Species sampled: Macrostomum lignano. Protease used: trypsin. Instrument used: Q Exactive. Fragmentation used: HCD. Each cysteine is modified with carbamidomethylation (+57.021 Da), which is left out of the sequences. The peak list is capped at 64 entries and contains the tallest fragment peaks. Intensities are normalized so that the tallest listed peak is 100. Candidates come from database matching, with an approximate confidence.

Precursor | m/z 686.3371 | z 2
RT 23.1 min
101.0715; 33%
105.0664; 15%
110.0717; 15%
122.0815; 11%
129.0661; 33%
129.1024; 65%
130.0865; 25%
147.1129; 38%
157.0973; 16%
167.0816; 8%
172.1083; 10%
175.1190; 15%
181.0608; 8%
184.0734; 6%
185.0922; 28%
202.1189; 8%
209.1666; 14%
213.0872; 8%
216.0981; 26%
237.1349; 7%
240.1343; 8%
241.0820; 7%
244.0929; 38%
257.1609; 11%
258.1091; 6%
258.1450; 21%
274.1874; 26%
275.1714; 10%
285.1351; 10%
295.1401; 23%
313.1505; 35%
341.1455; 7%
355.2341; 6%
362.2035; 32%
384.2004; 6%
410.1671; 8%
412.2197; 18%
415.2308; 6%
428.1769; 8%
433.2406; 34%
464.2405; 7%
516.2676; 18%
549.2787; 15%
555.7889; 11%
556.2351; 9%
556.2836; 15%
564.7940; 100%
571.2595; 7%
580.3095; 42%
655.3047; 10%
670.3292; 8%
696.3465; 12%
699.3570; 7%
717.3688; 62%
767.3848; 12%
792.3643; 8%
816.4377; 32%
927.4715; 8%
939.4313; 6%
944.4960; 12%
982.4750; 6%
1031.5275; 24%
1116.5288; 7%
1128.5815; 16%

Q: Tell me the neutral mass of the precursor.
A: Taking the proton mass 1.00728 off the m/z and then multiplying by 2 gives 1370.660 Da.

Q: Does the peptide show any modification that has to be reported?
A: Negative.

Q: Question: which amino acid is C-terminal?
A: Lysine, K.

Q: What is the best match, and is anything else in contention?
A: AGDPSQVHFASQK - 0.99

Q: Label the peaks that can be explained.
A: 564.7940 is y10(2+); 129.1024 is y1-18; 717.3688 is y6; 580.3095 is y5; 147.1129 is y1; 244.0929 is b3; 313.1505 is a4; 433.2406 is y4; 101.0715 is a2; 129.0661 is b2; 816.4377 is y7; 362.2035 is y3; 185.0922 is int(PS); 216.0981 is a3; 130.0865 is y1-17; 1031.5275 is y9; 258.1450 is y2-17; 516.2676 is y9(2+); 412.2197 is int(PSQV); 1128.5815 is y10; 157.0973 is int(PS-28); 549.2787 is int(PSQVH); 556.2836 is y10-17(2+); 110.0717 is imm(H); 696.3465 is int(PSQVHF); 944.4960 is y8; 555.7889 is y10-18(2+); 257.1609 is y2-18; 285.1351 is int(HF); 655.3047 is b7; 275.1714 is y2; 556.2351 is b6; 428.1769 is b5; 927.4715 is y8-17; 167.0816 is int(PS-18); 792.3643 is b8; 213.0872 is int(DP); 410.1671 is b5-18; 699.3570 is y6-18; 464.2405 is y8-17(2+); 237.1349 is int(VH); 341.1455 is b4; 939.4313 is b9; 415.2308 is y4-18; 384.2004 is int(VHF)

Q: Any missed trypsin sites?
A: Missed cleavages: none.

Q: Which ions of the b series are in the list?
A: b2, b3, b4, b5, b6, b7, b8 and b9.

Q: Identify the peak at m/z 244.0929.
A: The ion b3 gives the peak at m/z 244.0929; it corresponds to the first 3 residues (AGD), charge 1+.